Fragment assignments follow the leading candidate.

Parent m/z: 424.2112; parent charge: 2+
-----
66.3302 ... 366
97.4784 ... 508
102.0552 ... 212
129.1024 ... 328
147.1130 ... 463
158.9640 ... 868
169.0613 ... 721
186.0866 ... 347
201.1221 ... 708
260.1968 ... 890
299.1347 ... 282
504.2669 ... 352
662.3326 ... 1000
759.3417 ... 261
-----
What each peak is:
147.1130,y1
260.1968,y2
504.2669,y4
662.3326,y6
186.0866,b2
129.1024,y1-H2O
169.0613,b2-NH3
102.0552,Imm-E
What it could be:
1) ANSAEDLK [0.98]
Mods: none
Formula: C34H58N10O15
Calculated mass: 846.4083 Da
Intensity explained: 59%
Cleavages seen: 4 of 7
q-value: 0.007
Organism: Saccharomyces cerevisiae
Measured neutral mass: 846.408 Da
Residues whose order the peaks leave open: A1-N2, S3-A4, E5-D6

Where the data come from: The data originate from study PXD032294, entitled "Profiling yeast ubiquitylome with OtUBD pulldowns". Organism: Saccharomyces cerevisiae. Experimental condition: material: whole cell lysate, affinity pulldown eluate; medium: YPD; time: mid-exponential phase. Proteins were subjected to digestion with trypsin. Mass spectrometer used: Q Exactive.